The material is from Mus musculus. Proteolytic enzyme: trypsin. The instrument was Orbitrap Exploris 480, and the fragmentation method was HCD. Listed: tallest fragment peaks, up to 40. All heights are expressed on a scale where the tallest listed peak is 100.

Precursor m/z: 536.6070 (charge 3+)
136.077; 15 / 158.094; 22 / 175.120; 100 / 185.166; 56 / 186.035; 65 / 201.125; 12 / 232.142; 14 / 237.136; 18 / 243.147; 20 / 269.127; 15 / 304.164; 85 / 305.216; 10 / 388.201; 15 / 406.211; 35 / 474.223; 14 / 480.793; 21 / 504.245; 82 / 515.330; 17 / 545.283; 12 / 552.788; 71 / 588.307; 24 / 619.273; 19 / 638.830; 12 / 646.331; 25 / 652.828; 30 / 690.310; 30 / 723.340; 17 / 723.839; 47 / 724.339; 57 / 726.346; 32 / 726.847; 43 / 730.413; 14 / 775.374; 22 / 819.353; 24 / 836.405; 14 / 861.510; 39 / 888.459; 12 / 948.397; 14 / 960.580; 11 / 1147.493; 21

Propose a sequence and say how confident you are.
1. (+304.21)-RAQEEADAEER | confident, 99%

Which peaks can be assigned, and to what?
| m/z | ion |
|---|---|
| 175.120 | y1 |
| 304.164 | y2 |
| 504.245 | y4 |
| 619.273 | y5 |
| 690.310 | y6 |
| 819.353 | y7 |
| 948.397 | y8 |
| 1147.493 | y10 |
| 552.788 | b7++ |
| 588.307 | b8++ |
| 652.828 | b9++ |
| 158.094 | y1-NH3 |
| 515.330 | b2-NH3 |
| 305.216 | intact tag |